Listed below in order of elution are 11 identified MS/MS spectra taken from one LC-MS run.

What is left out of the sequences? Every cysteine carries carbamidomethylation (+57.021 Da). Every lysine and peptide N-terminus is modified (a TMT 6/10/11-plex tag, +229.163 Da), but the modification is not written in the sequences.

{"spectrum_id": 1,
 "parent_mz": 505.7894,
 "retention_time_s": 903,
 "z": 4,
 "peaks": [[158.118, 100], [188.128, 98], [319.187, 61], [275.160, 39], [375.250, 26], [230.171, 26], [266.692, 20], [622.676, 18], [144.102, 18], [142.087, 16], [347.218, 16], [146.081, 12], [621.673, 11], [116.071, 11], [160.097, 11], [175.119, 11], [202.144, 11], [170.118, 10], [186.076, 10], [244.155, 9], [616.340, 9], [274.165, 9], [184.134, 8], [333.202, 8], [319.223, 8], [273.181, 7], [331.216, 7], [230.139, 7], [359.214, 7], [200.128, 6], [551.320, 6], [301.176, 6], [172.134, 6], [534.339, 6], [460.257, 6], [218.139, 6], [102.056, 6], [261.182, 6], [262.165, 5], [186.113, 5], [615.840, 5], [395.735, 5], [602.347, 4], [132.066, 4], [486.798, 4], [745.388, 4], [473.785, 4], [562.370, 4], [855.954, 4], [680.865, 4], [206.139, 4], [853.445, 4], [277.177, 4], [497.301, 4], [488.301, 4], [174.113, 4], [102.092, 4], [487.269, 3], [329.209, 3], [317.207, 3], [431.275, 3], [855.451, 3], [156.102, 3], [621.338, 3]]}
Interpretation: EQQKEEEEKR [90%]
Elemental formula: C77[13C]12H149N20[15N]3O29 | Share of listed intensity explained: 14% | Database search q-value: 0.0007 | Taxon: Mus musculus | Neutral mass: 2019.128 Da | Stretches of unproven order: Q3-K4
Annotated peaks: y_1+ = 175.119, y_2++ = 266.692, y_3++ = 331.216, y_4++ = 395.735, y_5++ = 460.257, b_1+ = 359.214, b_2+ = 487.269, b_4++ = 486.798, b_5++ = 551.320, b_6++ = 615.840, imm E = 102.056, tag ion = 230.171

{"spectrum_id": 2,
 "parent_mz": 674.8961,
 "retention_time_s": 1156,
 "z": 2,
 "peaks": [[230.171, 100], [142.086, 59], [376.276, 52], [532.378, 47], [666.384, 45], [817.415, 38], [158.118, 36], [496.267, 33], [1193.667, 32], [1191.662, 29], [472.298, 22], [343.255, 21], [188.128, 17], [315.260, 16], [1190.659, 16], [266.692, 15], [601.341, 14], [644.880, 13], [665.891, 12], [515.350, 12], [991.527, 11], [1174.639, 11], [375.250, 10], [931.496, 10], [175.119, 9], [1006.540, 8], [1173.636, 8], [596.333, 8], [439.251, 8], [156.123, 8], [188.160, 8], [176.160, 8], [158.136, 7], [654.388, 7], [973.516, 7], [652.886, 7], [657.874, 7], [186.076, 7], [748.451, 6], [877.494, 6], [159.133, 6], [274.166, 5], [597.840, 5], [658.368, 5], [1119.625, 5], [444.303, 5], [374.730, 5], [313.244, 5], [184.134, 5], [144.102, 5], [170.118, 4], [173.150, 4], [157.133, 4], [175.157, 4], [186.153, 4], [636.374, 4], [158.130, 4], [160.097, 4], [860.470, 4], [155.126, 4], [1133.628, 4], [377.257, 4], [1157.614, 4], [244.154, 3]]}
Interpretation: LEETDRK [95%]
Elemental formula: C52[13C]8H103N13[15N]2O19 | Share of listed intensity explained: 48% | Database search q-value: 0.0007 | Taxon: Mus musculus | Neutral mass: 1347.778 Da | Stretches of unproven order: T4-D5
Annotated peaks: y_1+ = 376.276, y_2+ = 532.378, y_4+ = 748.451, y_4++ = 374.730, y_5+ = 877.494, y_5++ = 439.251, y_6+ = 1006.540, b_1+ = 343.255, b_2+ = 472.298, b_3+ = 601.341, b_5+ = 817.415, b_6+ = 973.516, y_2-NH3+ = 515.350, y_5-NH3+ = 860.470, a_1+ = 315.260, a_2+ = 444.303, precursor-H2O++ = 665.891, precursor-NH3++ = 666.384, tag ion = 230.171

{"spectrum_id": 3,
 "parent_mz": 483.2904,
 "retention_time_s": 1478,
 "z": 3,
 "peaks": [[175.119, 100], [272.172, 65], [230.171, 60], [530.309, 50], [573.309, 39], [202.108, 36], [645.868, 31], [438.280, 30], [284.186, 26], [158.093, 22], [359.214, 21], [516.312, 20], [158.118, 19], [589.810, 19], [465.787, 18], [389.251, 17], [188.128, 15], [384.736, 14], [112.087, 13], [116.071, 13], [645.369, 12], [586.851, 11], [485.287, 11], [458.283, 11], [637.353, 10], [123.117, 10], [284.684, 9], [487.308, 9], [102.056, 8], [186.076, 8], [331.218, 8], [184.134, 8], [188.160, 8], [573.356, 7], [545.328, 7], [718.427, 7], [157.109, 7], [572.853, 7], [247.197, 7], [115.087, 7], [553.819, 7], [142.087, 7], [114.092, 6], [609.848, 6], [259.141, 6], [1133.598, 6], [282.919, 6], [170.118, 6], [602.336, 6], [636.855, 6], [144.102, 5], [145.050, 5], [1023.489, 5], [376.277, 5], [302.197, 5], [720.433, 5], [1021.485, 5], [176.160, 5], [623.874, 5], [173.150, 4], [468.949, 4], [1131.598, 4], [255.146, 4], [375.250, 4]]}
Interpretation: EVDKELTR [99%]
Elemental formula: C57[13C]8H112N14[15N]2O20 | Share of listed intensity explained: 47% | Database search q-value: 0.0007 | Taxon: Mus musculus | Neutral mass: 1446.849 Da | Stretches of unproven order: none
Annotated peaks: y_1+ = 175.119, y_3+ = 389.251, y_5++ = 438.280, y_7++ = 545.328, b_1+ = 359.214, b_2+ = 458.283, b_3+ = 573.309, b_4++ = 465.787, b_5++ = 530.309, b_6++ = 586.851, y_1-H2O+ = 157.109, y_1-NH3+ = 158.093, y_2-NH3+ = 259.141, a_1+ = 331.218, internal DKE = 602.336, imm E = 102.056, imm R-NH3 = 112.087, tag ion = 230.171

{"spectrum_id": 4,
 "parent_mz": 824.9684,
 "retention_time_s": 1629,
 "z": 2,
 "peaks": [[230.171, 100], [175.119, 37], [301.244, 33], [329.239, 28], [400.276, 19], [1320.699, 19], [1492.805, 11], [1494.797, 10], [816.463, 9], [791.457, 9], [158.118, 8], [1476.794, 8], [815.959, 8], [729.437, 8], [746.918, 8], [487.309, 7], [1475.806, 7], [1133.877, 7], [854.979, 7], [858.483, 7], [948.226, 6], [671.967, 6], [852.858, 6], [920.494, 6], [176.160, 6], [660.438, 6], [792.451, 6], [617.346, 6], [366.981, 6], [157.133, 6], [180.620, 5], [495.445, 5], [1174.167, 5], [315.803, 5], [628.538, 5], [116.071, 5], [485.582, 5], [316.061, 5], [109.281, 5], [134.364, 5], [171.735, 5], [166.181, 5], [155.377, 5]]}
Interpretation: VASLEESKGDR [99%]
Elemental formula: C64[13C]8H123N17[15N]2O24 | Share of listed intensity explained: 62% | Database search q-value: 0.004 | Taxon: Mus musculus | Neutral mass: 1647.922 Da | Stretches of unproven order: L4-E5, S7-D10
Annotated peaks: y_1+ = 175.119, y_5+ = 791.457, y_6+ = 920.494, y_10+ = 1320.699, b_1+ = 329.239, b_2+ = 400.276, b_3+ = 487.309, b_5+ = 729.437, b_6+ = 858.483, a_1+ = 301.244, precursor-H2O++ = 815.959, precursor-NH3++ = 816.463, internal SKGD = 617.346, tag ion = 230.171

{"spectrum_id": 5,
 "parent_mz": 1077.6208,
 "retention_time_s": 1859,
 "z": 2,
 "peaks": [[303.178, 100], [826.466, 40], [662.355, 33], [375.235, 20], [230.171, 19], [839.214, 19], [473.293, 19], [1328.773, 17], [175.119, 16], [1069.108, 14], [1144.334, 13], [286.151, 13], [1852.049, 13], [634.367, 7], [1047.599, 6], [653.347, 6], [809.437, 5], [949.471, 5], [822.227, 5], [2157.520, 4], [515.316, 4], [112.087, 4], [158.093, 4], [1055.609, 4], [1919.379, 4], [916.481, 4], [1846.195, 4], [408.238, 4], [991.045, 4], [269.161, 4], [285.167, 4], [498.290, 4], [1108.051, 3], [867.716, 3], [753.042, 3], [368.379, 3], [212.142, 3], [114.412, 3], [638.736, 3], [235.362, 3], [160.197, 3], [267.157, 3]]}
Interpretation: ERPVDITKPLEDQR [90%]
Elemental formula: C88[13C]8H162N24[15N]2O29 | Share of listed intensity explained: 57% | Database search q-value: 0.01 | Taxon: Mus musculus | Neutral mass: 2153.227 Da | Stretches of unproven order: E1-R2, P3-D5, I6-D12
Annotated peaks: y_1+ = 175.119, y_2+ = 303.178, y_9+ = 1328.773, b_2+ = 515.316, b_5+ = 826.466, b_12+ = 1852.049, y_1-NH3+ = 158.093, y_2-H2O+ = 285.167, y_2-NH3+ = 286.151, b_2-NH3+ = 498.290, b_5-NH3+ = 809.437, precursor-NH3++ = 1069.108, imm R-NH3 = 112.087, tag ion = 230.171

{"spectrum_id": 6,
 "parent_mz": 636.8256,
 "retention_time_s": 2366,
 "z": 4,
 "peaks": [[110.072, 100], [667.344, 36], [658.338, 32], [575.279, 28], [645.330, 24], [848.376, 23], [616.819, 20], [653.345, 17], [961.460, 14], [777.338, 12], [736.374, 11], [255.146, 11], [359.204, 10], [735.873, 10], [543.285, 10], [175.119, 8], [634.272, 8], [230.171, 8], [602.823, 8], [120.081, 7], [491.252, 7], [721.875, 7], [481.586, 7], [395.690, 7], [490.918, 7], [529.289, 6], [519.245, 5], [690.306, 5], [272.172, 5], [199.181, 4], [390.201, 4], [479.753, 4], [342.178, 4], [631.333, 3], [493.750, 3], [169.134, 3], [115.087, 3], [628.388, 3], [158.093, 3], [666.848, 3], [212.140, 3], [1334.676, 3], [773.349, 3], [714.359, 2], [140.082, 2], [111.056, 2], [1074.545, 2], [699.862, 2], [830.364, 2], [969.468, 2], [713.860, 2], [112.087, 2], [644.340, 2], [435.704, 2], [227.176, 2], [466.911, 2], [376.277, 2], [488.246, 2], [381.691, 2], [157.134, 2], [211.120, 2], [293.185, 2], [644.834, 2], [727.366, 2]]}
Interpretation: CEDRPVVFTHLLASDSESPR [99%]
Elemental formula: C106[13C]4H175N30[15N]O36S | Share of listed intensity explained: 78% | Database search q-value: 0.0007 | Taxon: Mus musculus | Neutral mass: 2543.273 Da | Stretches of unproven order: P5-V6
Annotated peaks: y_1+ = 175.119, y_2+ = 272.172, y_3+ = 359.204, y_4+ = 488.246, y_5+ = 575.279, y_6+ = 690.306, y_7+ = 777.338, y_8+ = 848.376, y_9+ = 961.460, y_10+ = 1074.545, b_1+ = 390.201, b_2+ = 519.245, b_3+ = 634.272, b_4++ = 395.690, b_6++ = 493.750, b_7++ = 543.285, b_8++ = 616.819, b_9++ = 667.344, b_10++ = 735.873, b_10+++ = 490.918, y_1-NH3+ = 158.093, y_2-NH3+ = 255.146, y_3-NH3+ = 342.178, y_8-H2O+ = 830.364, b_4-NH3+ = 773.349, b_5-NH3++ = 435.704, b_6-NH3+ = 969.468, b_9-H2O++ = 658.338, b_10-NH3++ = 727.366, a_2+ = 491.252, internal LL-CO = 199.181, internal LL = 227.176, imm H = 110.072, imm R-NH3 = 112.087, imm F = 120.081, tag ion = 230.171, b_10++ 13C = 736.374

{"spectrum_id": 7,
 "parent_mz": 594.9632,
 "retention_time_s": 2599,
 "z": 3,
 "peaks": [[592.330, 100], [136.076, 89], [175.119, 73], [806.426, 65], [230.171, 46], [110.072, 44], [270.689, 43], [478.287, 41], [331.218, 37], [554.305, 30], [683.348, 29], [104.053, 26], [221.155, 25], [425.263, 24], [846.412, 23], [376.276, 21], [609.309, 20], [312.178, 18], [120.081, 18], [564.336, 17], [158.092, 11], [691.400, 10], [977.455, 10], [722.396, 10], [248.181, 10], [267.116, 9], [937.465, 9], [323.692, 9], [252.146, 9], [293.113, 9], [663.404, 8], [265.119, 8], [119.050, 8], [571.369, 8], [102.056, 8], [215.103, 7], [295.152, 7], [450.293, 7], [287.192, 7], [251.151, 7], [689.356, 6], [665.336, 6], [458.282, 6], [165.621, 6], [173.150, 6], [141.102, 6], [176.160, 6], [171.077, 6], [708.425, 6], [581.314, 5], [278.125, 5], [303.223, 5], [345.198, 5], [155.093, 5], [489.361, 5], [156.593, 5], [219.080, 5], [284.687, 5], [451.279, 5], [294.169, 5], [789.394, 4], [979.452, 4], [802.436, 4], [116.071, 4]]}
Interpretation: TFNVDMYEEIHR [99%]
Elemental formula: C76[13C]4H120N19[15N]O24S | Share of listed intensity explained: 74% | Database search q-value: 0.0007 | Taxon: Mus musculus | Neutral mass: 1781.868 Da | Stretches of unproven order: none
Annotated peaks: y_1+ = 175.119, y_2+ = 312.178, y_2++ = 156.593, y_3+ = 425.263, y_4+ = 554.305, y_5+ = 683.348, y_6+ = 846.412, y_7+ = 977.455, b_1+ = 331.218, b_2+ = 478.287, b_3+ = 592.330, b_4+ = 691.400, b_5+ = 806.426, b_6+ = 937.465, y_1-NH3+ = 158.092, y_2-H2O+ = 294.169, y_2-NH3+ = 295.152, y_5-H2O+ = 665.336, b_5-NH3+ = 789.394, a_1+ = 303.223, a_2+ = 450.293, a_3+ = 564.336, a_4+ = 663.404, internal VD = 215.103, internal IH = 251.151, internal YE-CO = 265.119, internal YE = 293.113, imm E = 102.056, imm M = 104.053, imm H = 110.072, imm F = 120.081, imm Y = 136.076, tag ion = 230.171

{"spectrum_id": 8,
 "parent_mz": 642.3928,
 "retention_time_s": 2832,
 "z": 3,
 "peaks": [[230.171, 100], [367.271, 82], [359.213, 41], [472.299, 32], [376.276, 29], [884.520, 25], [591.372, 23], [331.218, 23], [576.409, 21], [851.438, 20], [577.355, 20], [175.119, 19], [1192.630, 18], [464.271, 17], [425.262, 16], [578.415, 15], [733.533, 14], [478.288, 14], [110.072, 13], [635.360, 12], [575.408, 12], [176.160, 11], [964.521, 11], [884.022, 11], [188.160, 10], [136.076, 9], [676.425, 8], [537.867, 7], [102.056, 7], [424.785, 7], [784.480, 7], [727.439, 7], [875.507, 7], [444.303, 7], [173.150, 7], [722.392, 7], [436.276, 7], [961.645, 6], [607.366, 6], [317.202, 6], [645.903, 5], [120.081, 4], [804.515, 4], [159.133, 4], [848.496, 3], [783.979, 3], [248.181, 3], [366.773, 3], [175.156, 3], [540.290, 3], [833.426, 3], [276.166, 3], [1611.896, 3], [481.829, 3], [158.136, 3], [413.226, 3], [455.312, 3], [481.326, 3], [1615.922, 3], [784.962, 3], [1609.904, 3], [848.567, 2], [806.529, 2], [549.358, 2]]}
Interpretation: ELYSEILDKK [99%]
Elemental formula: C80[13C]12H152N15[15N]3O25 | Share of listed intensity explained: 59% | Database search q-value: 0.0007 | Taxon: Mus musculus | Neutral mass: 1924.157 Da | Stretches of unproven order: none
Annotated peaks: y_1+ = 376.276, y_2+ = 733.533, y_2++ = 367.271, y_3+ = 848.567, y_3++ = 424.785, y_4+ = 961.645, y_4++ = 481.326, y_5++ = 537.867, y_7++ = 645.903, y_8++ = 727.439, y_9++ = 783.979, b_1+ = 359.213, b_2+ = 472.299, b_3+ = 635.360, b_4+ = 722.392, b_5+ = 851.438, b_6+ = 964.521, b_8+ = 1192.630, b_5-H2O+ = 833.426, a_1+ = 331.218, a_2+ = 444.303, a_3+ = 607.366, imm E = 102.056, imm Y = 136.076, tag ion = 230.171, y_4++ 13C = 481.829

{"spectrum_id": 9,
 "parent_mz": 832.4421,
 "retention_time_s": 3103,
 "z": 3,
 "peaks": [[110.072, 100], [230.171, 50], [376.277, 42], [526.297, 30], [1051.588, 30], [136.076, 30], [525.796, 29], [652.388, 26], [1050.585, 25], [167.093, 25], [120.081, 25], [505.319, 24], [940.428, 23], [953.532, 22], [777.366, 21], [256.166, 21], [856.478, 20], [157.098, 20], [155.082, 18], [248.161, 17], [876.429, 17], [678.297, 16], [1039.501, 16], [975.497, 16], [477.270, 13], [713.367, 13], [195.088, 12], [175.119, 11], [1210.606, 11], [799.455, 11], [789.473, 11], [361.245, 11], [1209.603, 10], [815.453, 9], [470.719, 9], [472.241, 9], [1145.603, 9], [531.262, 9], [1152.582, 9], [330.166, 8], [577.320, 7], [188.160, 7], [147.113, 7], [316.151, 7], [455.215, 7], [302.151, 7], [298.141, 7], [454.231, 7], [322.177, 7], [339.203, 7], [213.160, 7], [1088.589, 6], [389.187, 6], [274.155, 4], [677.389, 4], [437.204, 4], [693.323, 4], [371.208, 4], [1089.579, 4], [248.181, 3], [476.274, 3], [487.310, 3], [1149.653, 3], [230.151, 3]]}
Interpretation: DGEM[+15.9949]VYVIGHVPPGFFEK [99%]
Elemental formula: C111[13C]8H177N23[15N]2O31S | Share of listed intensity explained: 76% | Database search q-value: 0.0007 | Taxon: Mus musculus | Neutral mass: 2494.304 Da | Stretches of unproven order: D1-E3
Annotated peaks: y_1+ = 376.277, y_2+ = 505.319, y_3+ = 652.388, y_4+ = 799.455, y_5+ = 856.478, y_6+ = 953.532, y_6++ = 477.270, y_7+ = 1050.585, y_7++ = 525.796, y_8+ = 1149.653, b_3+ = 531.262, b_4+ = 678.297, b_5+ = 777.366, b_6+ = 940.428, b_7+ = 1039.501, b_8+ = 1152.582, b_9+ = 1209.603, y_2-H2O+ = 487.310, b_5-CH4SO+ = 713.367, b_6-CH4SO+ = 876.429, b_7-CH4SO+ = 975.497, b_8-CH4SO+ = 1088.589, b_9-CH4SO+ = 1145.603, internal PG = 155.082, internal GH-CO = 167.093, internal GH = 195.088, internal VI = 213.160, internal PGF = 302.151, imm H = 110.072, imm F = 120.081, imm Y = 136.076, tag ion = 230.171, y_7++ 13C = 526.297, y_7+ 13C = 1051.588, b_9+ 13C = 1210.606

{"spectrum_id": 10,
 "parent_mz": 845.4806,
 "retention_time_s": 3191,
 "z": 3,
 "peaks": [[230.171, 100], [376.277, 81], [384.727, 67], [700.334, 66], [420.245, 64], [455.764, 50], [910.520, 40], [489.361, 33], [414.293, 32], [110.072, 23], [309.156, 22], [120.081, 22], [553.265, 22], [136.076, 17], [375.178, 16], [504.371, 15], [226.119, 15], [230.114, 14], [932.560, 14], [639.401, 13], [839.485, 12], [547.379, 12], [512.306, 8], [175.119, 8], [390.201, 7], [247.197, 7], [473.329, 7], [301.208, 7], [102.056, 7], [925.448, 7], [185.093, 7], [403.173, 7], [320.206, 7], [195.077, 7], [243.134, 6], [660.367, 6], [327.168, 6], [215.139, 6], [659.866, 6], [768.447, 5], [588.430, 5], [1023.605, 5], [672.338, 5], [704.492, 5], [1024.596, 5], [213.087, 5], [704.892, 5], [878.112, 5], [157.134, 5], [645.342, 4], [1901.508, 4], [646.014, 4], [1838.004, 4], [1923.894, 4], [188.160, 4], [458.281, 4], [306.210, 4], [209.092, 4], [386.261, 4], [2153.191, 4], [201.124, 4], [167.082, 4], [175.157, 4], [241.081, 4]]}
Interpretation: ALPQEAAIETTAISSSM[+15.9949]VIK [99%]
Elemental formula: C105[13C]8H194N24[15N]2O36S | Share of listed intensity explained: 36% | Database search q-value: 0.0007 | Taxon: Mus musculus | Neutral mass: 2533.420 Da | Stretches of unproven order: P3-Q4, E9-M17
Annotated peaks: y_1+ = 376.277, y_2+ = 489.361, y_3+ = 588.430, b_1+ = 301.208, b_2+ = 414.293, b_4+ = 639.401, b_5+ = 768.447, b_6+ = 839.485, b_7+ = 910.520, b_8+ = 1023.605, y_7-CH4SO+ = 932.560, imm E = 102.056, tag ion = 230.171

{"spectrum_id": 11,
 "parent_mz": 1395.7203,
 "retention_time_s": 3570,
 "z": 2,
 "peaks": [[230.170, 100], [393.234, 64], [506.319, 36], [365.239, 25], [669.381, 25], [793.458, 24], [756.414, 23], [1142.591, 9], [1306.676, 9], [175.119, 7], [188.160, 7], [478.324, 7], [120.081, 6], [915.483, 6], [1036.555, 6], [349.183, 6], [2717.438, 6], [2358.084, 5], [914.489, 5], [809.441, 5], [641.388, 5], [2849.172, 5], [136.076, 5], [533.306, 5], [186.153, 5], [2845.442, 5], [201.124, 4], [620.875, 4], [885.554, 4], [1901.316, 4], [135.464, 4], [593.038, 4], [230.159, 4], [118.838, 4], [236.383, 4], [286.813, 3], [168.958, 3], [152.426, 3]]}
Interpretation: YLYSASIDLNDGNVQDIFALSSR [99%]
Elemental formula: C121[13C]4H193N30[15N]O41 | Share of listed intensity explained: 81% | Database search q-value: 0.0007 | Taxon: Mus musculus | Neutral mass: 2789.426 Da | Stretches of unproven order: A5-S6, I7-D8, L9-D11, G12-D16, I17-F18, A19-L20
Annotated peaks: y_1+ = 175.119, y_3+ = 349.183, y_5+ = 533.306, y_7+ = 793.458, y_12+ = 1306.676, b_1+ = 393.234, b_2+ = 506.319, b_3+ = 669.381, b_4+ = 756.414, b_6+ = 914.489, b_8+ = 1142.591, b_5-H2O+ = 809.441, a_1+ = 365.239, a_2+ = 478.324, a_3+ = 641.388, internal SI = 201.124, imm F = 120.081, imm Y = 136.076, tag ion = 230.170

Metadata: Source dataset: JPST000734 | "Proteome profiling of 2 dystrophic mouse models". The analysed material came from Mus musculus. Sample details: strain: C57BL/6 background; material: tibialis anterior muscle; health: mixed: healthy and Duchenne muscular dystrophy models; time: 80 weeks of age; multiplexed genotypes: wild type, mdx, mdx52 (3 mice each); fraction: IEF fraction 60. Cleavage enzyme: trypsin. Instrument and fragmentation method: Q Exactive, HCD.